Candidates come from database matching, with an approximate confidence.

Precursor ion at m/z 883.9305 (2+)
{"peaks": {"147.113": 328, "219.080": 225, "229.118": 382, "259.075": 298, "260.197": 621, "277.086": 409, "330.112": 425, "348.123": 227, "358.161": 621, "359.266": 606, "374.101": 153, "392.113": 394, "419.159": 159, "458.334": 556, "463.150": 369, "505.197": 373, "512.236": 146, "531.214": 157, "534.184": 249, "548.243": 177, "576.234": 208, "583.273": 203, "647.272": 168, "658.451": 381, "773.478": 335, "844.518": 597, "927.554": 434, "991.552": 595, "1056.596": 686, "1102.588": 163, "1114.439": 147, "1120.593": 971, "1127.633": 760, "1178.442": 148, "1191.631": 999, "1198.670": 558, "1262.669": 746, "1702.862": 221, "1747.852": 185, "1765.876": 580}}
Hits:
#1 LDEM[Oxidation]AAEM[Oxidation]ADSIVVLK | very high
Molecular formula: C74H127N17O28S2
Error: -0.8 ppm
Precursor neutral mass: 1765.846 Da
Residues whose order the peaks leave open: L1-D2, S11-I12
Assignments: y1 at 147.113 | y2 at 260.197 | y3 at 359.266 | y4 at 458.334 | y6 at 658.451 | y7 at 773.478 | y8 at 844.518 | y9 at 991.552 | y10 at 1120.593 | y11 at 1191.631 | y12 at 1262.669 | b2 at 229.118 | b3 at 358.161 | b4 at 505.197 | b5 at 576.234 | b6 at 647.272 | y9-CH4SO at 927.554 | y10-CH4SO at 1056.596 | y10-H2O at 1102.588 | y11-CH4SO at 1127.633 | y12-CH4SO at 1198.670 | b5-CH4SO at 512.236 | b6-CH4SO at 583.273 | b11-H2O at 1178.442 | a5 at 548.243 | M[Oxidation]A internal at 219.080 | EM[Oxidation]-H2O internal at 259.075 | EM[Oxidation] internal at 277.086 | EM[Oxidation]A-H2O internal at 330.112 | EM[Oxidation]A internal at 348.123 | DEM[Oxidation]-H2O internal at 374.101 | DEM[Oxidation] internal at 392.113 | EM[Oxidation]AA internal at 419.159 | DEM[Oxidation]A internal at 463.150

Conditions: The study's record names Spodoptera frugiperda and Trichoplusia ni. Enzyme used for proteolysis: trypsin. Multiply charged fragments may be listed at their singly charged m/z, since the data were charge-deconvoluted.